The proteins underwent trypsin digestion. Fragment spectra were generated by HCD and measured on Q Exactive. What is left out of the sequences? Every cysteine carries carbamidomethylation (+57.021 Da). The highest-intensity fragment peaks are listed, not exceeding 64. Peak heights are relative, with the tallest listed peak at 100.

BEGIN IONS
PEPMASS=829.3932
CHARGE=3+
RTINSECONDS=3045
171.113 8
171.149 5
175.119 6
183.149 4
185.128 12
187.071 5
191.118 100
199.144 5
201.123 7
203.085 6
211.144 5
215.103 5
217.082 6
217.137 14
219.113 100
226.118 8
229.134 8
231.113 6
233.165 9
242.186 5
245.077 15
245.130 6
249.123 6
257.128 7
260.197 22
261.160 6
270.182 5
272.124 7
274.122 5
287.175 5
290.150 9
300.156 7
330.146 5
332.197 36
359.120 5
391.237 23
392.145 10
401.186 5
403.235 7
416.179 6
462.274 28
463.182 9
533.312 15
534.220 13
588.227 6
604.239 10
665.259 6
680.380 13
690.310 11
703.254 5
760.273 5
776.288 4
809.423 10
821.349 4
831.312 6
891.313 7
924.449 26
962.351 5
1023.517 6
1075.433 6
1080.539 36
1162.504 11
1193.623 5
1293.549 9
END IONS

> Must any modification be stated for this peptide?
No, none.

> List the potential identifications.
{"AFLADGDKDGDGMIGVDEFAAMIK": "99%"}

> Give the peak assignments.
260.197 y2
391.237 y3
462.274 y4
533.312 y5
680.380 y6
809.423 y7
924.449 y8
1023.517 y9
1080.539 y10
1193.623 y11
219.113 b2
332.197 b3
403.235 b4
690.310 b7
1162.504 b12
1293.549 b13
242.186 y2-H2O
191.118 a2
171.113 int(IG)
185.128 int(LA)
187.071 int(AD)
203.085 int(AM)
215.103 int(VD)
217.082 int(DE-CO)
217.137 int(MI-CO)
233.165 int(FL-CO)
245.077 int(DE)
245.130 int(MI)
261.160 int(FL)
270.182 int(IGV)
272.124 int(GVD)
274.122 int(AAM)
290.150 int(FAA)
300.156 int(LAD)
359.120 int(ADGD)
392.145 int(DEF)
416.179 int(DGDK)
463.182 int(DEFA)

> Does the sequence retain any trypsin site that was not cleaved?
Yes; the enzyme missed 1, after K8.

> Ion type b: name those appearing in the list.
b2, b3, b4, b7, b12 and b13.

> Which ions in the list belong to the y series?
y2, y3, y4, y5, y6, y7, y8, y9, y10 and y11.

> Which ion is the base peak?
The ion b2 accounts for m/z 219.113: the first 2 residues (AF), charge 1+.